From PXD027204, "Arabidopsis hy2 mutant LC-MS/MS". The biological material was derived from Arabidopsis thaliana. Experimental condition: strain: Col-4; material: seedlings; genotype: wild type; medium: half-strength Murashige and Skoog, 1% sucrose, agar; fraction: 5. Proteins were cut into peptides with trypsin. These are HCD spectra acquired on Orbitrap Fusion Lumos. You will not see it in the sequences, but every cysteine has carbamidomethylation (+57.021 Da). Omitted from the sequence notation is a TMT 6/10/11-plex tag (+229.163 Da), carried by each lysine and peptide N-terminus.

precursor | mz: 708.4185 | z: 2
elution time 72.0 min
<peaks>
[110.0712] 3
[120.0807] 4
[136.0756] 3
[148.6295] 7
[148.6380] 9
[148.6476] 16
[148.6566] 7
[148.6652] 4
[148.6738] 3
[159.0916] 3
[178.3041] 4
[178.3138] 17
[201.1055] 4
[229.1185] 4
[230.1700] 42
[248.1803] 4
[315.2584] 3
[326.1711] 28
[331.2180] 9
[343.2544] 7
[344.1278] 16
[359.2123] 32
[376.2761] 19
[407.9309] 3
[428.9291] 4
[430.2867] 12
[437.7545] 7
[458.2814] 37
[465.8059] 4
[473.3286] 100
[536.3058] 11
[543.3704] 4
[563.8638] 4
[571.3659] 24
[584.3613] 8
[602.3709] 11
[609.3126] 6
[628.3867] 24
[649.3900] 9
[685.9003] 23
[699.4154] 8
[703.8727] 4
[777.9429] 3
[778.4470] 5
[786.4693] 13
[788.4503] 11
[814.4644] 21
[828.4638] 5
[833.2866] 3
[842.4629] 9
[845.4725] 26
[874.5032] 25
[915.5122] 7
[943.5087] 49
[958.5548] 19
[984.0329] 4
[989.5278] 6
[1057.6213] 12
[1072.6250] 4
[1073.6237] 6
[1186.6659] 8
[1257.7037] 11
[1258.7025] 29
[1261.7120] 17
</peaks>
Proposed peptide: EVLGWEPK, secure
Mods: only the fixed ones | Molecular formula: C61[13C]8H108N12[15N]2O17 | Cleavages seen: 7 of 7 | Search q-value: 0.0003 | Measured neutral mass: 1414.822 Da
Marked peaks: [(376.2761, "y1"), (473.3286, "y2"), (602.3709, "y3"), (788.4503, "y4"), (845.4725, "y5"), (958.5548, "y6"), (1057.6213, "y7"), (359.2123, "b1"), (458.2814, "b2"), (571.3659, "b3"), (628.3867, "b4"), (814.4644, "b5"), (943.5087, "b6"), (584.3613, "y3-18"), (331.2180, "a1"), (430.2867, "a2"), (543.3704, "a3"), (786.4693, "a5"), (915.5122, "a6"), (699.4154, "parent-18^2"), (159.0916, "imm. W"), (230.1700, "intact tag")]